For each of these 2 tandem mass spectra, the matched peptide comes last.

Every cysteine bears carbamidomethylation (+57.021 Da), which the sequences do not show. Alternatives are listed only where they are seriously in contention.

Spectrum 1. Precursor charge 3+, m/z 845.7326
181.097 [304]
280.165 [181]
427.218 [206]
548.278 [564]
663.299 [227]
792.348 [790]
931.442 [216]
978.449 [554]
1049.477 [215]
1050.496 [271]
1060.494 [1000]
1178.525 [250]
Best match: STGERDTIAEPTVEASVEN[+0.9840]GTTNR - 90%
Fragment ions: y5 at 548.278, y6 +N[+0.9840] at 663.299, y7 +E at 792.348, y9 +SV at 978.449, y10 +A at 1049.477, y11 +E at 1178.525, b9 at 931.442, b10 +E at 1060.494, internal EPTV at 427.218

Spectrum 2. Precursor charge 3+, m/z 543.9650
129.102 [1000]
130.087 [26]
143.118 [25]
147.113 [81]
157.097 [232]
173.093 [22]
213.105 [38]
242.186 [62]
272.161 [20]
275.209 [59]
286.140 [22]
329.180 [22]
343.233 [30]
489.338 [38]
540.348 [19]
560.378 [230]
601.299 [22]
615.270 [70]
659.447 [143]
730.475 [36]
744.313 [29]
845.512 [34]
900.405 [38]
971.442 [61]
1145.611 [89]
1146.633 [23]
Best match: GVEAKN[+0.9840]GQDAVATLKK - 95%
Fragment ions: y1 +K at 147.113, y2 +K at 275.209, y4 +TL at 489.338, y5 +A at 560.378, y6 +V at 659.447, y7 +A at 730.475, y8 +D at 845.512, y11 +N[+0.9840]GQ at 1145.611, b2 +GV at 157.097, b3 +E at 286.140, b9 at 900.405, b10 +A at 971.442, y1-NH3 at 130.087, a2 at 129.102, internal AT at 173.093, internal LK at 242.186, internal VAT at 272.161, internal EAK at 329.180, internal TLK at 343.233

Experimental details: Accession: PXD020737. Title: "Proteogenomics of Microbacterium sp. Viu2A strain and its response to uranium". Source species: Microbacterium sp. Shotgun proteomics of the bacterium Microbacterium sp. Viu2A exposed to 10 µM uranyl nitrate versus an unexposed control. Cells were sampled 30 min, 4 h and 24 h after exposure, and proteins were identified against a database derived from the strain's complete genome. Digestion: trypsin. The mass spectrometer was Q Exactive HF.